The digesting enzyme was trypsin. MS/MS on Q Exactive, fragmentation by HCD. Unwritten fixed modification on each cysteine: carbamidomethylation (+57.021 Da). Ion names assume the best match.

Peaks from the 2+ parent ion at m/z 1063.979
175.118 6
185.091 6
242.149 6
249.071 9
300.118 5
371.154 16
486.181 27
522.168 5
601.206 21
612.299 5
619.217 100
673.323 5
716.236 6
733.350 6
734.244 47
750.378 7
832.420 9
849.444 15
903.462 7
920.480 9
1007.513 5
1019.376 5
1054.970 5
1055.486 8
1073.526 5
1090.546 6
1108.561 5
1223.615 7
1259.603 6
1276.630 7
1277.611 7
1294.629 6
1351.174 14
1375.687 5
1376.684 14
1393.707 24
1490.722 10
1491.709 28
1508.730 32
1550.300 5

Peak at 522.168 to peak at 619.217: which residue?
The distance between the peaks is 97.049, which fits the residue mass of proline (P), 97.053.

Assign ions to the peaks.
| m/z | ion |
|---|---|
| 249.071 | y2 |
| 522.168 | y5 |
| 619.217 | y6 |
| 734.244 | y7 |
| 242.149 | b2 |
| 750.378 | b6 |
| 849.444 | b7 |
| 920.480 | b8 |
| 1007.513 | b9 |
| 1108.561 | b10 |
| 1294.629 | b11 |
| 1393.707 | b12 |
| 1508.730 | b13 |
| 601.206 | y6-H2O |
| 716.236 | y7-H2O |
| 733.350 | b6-NH3 |
| 832.420 | b7-NH3 |
| 903.462 | b8-NH3 |
| 1090.546 | b10-H2O |
| 1276.630 | b11-H2O |
| 1277.611 | b11-NH3 |
| 1375.687 | b12-H2O |
| 1376.684 | b12-NH3 |
| 1490.722 | b13-H2O |
| 1491.709 | b13-NH3 |
| 1054.970 | precursor-H2O^2 |
| 185.091 | internal-PS |
| 300.118 | internal-DPS |
| 371.154 | internal-PSGE |
| 486.181 | internal-PSGED |

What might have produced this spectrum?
{"QLEELHVASTWVDPSGEDD": 0.99}

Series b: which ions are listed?
b2, b6, b7, b8, b9, b10, b11, b12 and b13.

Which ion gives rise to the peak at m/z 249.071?
m/z 249.071 is identified as y2, representing the last 2 residues (DD), charge 1+.

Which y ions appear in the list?
y2, y5, y6 and y7.

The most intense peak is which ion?
Ion y6 is the peak at m/z 619.217: the last 6 residues (PSGEDD), charge 1+.